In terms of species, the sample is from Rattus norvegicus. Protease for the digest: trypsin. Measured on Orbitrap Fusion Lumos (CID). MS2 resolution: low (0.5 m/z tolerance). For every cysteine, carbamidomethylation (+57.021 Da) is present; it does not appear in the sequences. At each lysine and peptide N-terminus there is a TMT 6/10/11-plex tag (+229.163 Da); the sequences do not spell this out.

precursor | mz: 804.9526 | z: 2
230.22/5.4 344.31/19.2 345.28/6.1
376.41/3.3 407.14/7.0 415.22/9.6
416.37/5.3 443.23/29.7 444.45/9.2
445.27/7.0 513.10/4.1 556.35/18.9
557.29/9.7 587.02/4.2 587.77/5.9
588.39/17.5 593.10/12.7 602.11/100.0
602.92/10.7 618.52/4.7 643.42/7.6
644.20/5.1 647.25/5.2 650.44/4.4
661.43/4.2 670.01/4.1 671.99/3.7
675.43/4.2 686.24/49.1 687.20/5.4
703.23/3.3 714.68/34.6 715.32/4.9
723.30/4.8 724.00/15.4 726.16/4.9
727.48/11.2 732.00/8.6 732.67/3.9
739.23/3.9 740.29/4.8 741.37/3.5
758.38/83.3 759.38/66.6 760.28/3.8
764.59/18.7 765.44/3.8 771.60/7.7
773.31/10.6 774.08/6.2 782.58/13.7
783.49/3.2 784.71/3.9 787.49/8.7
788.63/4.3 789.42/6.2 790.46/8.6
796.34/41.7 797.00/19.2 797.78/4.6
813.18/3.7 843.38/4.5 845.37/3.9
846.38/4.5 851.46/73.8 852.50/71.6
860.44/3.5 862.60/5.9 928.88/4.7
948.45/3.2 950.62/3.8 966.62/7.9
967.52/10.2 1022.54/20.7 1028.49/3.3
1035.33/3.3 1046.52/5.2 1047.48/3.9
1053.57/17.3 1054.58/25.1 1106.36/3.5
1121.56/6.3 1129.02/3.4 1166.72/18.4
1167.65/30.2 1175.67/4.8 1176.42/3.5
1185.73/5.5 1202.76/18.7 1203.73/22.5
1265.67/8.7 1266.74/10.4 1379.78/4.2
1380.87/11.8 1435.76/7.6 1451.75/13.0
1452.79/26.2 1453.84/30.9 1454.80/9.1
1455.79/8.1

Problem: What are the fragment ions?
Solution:
y4 407.14
y5 +K 764.59
y6 +S 851.46
y7 +D 966.62
y8 +S 1053.57
y9 +L 1166.72
y10 +V 1265.67
b1 +N 344.31
b2 +V 443.23
b3 +L 556.35
b4 +S 643.42
b5 +D 758.38
b6 +S 845.37
b7 +K 1202.76
b7^2+ 602.11
b9^2+ +PA 686.24
b10^2+ +G 714.68
y7-H2O 948.45
b5-H2O 740.29
b7-NH3 1185.73
a2 415.22
precursor-H2O^2+ 796.34
y5 isotope 765.44

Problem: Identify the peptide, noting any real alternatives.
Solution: NVLSDSKPAGY (secure, 99%)

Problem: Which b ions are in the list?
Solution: b1, b2, b3, b4, b5, b6, b7, b9 and b10.

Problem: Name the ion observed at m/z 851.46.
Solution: The peak at m/z 851.46 belongs to y6, i.e. the last 6 residues (SKPAGY), charge 1+.